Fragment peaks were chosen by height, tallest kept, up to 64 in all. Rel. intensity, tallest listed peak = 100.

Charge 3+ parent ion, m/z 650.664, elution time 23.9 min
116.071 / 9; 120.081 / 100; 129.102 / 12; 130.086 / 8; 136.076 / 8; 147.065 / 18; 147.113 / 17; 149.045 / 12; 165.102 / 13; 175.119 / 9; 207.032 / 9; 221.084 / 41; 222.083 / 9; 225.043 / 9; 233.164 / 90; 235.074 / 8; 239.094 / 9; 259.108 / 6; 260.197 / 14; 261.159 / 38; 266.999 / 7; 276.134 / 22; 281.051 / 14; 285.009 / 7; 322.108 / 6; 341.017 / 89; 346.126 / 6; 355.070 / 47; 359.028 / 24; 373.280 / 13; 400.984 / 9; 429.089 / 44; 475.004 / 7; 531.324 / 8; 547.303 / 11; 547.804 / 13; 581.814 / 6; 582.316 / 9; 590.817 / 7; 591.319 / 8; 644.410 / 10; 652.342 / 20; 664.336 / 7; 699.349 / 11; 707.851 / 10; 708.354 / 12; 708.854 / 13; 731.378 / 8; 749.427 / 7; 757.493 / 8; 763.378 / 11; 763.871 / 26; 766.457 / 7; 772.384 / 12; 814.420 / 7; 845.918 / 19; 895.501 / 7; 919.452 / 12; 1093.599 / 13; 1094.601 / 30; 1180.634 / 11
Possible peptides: {"LFFQSM(ox)SPTEQQHIIK": "99%"}
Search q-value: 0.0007; Neutral mass: 1948.970 Da; Order not shown by the fragments: L1-F2, F3-Q4, P8-T9, Q11-H13
Fragment matches:
120.081 imm F
129.102 y1-H2O
130.086 y1-NH3
147.113 y1
233.164 a2
260.197 y2
261.159 b2
322.108 int SM(ox)S
373.280 y3
547.303 y9 2+
547.804 y9 2+ isotope
581.814 y10-H2O 2+
582.316 y10-H2O 2+ isotope
590.817 y10 2+
591.319 y10 2+ isotope
664.336 y11 2+
707.851 y12 2+
708.354 y12 2+ isotope
708.854 y12 2+ 2nd isotope
749.427 y6-NH3
766.457 y6
895.501 y7
1093.599 y9
1180.634 y10

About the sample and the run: Proteolysis: trypsin. MS used: Orbitrap Astral.